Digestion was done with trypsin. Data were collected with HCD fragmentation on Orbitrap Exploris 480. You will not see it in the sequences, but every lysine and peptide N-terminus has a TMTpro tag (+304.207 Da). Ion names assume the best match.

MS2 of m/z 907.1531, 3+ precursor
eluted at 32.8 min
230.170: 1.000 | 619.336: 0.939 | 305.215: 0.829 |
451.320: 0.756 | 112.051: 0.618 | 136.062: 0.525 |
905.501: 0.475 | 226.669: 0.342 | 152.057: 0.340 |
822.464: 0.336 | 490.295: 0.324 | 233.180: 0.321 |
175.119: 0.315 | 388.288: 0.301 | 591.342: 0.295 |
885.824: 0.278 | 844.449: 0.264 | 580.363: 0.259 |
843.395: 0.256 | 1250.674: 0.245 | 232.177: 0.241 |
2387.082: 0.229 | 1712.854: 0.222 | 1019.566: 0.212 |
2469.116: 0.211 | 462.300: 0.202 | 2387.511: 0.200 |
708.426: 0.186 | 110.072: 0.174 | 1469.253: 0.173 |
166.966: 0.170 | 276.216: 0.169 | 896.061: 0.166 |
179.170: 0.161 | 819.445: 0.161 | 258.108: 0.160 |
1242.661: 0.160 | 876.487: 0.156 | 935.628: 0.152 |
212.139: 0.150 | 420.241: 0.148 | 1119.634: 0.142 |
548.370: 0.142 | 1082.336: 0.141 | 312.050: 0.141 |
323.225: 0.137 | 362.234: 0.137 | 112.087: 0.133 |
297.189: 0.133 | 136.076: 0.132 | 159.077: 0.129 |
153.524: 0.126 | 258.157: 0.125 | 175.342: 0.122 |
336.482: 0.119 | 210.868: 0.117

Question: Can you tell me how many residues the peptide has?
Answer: Its length is 15 residues.

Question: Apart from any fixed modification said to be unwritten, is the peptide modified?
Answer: The answer is yes: oxidation on M11.

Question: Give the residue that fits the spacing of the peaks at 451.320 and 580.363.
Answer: Here the gap is 129.043, a match for glutamate (E) with its residue mass of 129.043.

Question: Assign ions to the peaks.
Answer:
- 451.320: y1 +K
- 580.363: y2 +E
- 708.426: y3 +Q
- 822.464: y4 +N
- 362.234: b1 +G
- 490.295: b2 +Q
- 619.336: b3 +E
- 844.449: b5 +PQ
- 819.445: b9++
- 905.501: y5-CH4SO
- 1119.634: y7-CH4SO
- 462.300: a2
- 591.342: a3
- 885.824: parent-CH4SO+++
- 305.215: intact tag

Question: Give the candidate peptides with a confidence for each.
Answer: GQEPQMKETIM[Oxidation]NQEK (prob. 0.95)

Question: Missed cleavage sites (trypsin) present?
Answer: Cleavage did not occur after K7; the total is 1.

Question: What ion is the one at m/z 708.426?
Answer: m/z 708.426 is identified as y3, representing the last 3 residues (QEK), charge 1+.